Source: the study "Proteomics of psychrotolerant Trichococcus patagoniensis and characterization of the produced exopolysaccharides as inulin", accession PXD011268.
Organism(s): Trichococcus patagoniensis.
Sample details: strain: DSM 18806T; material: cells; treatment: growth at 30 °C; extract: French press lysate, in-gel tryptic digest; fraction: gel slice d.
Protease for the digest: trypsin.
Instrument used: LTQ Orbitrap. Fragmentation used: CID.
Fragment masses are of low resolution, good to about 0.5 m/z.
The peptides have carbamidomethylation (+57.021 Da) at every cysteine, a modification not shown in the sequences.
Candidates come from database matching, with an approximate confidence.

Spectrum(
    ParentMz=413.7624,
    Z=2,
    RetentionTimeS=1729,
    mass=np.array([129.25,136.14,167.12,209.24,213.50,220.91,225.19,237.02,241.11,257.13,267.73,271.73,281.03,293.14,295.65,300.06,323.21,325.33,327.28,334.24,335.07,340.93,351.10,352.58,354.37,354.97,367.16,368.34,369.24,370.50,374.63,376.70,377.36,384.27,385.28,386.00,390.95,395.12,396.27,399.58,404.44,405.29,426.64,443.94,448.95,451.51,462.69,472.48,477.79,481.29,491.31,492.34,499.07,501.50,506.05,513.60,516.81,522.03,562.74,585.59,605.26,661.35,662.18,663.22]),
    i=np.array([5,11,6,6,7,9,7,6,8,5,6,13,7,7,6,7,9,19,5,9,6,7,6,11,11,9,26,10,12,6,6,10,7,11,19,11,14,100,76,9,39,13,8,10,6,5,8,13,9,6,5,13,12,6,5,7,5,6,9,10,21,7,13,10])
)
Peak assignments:
- 385.28: y3
- 472.48: y4
- 585.59: y5
- 129.25: b2
- 404.44: prec-H2O^2
ID: GAILSIPR
Match confidence: 0.90
Mods: none; Chemical formula: C37H67N11O10; Calculated monoisotopic mass: 825.5072 Da; Precursor error: +3.6 ppm; Intensity explained: 11%; Backbone bonds with an ion: 4 of 7; Protein match: Amino acid ABC transporter membrane protein (PAAT family) (C8U37_11567, A0A2T5IGS0); Position in protein: 110-117; Taxon: Trichococcus patagoniensis